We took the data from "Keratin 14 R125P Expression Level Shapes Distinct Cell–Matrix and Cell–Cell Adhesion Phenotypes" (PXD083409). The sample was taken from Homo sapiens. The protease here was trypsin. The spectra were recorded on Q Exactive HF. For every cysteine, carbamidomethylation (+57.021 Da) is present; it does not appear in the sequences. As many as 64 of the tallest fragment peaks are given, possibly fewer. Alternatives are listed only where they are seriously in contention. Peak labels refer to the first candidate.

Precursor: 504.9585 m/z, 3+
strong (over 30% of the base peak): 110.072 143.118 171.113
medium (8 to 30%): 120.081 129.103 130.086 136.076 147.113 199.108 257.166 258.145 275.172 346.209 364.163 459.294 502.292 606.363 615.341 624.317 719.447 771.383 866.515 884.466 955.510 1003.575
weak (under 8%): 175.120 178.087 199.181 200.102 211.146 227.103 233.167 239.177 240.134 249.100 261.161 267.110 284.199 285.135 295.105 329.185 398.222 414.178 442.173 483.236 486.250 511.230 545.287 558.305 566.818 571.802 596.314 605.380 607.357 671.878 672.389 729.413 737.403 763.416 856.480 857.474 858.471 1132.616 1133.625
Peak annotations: 147.11 -> y1; 275.17 -> y2; 346.21 -> y3; 459.29 -> y4; 606.36 -> y5; 719.45 -> y6; 866.52 -> y7; 1003.58 -> y8; 502.29 -> y8++; 1132.62 -> y9; 566.82 -> y9++; 615.34 -> y10++; 671.88 -> y11++; 171.11 -> b2; 284.20 -> b3; 129.10 -> y1-H2O; 130.09 -> y1-NH3; 258.15 -> y2-NH3; 329.19 -> y3-NH3; 558.31 -> y9-NH3++; 143.12 -> a2; 199.11 -> int PE-CO; 200.10 -> int AQ; 211.15 -> int LP; 227.10 -> int PE; 233.17 -> int FL-CO; 249.10 -> int EH-H2O; 261.16 -> int FL; 267.11 -> int EH; 285.14 -> int HF; 364.16 -> int PEH; 398.22 -> int HFL; 414.18 -> int EHF; 511.23 -> int PEHF; 545.29 -> int HFLF; 624.32 -> int PEHFL; 771.38 -> int PEHFLF; 110.07 -> imm. H; 120.08 -> imm. F; 1133.63 -> y9 M+1
Peptide: GLLPEHFLFLAQK (confidence 0.99)
Monoisotopic mass: 1511.8500 Da; Precursor error: +2.4 ppm; Backbone bonds with an ion: 11 of 12; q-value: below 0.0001; Source protein: Signal transducer and activator of transcription 6 (STAT6, P42226); Species: Homo sapiens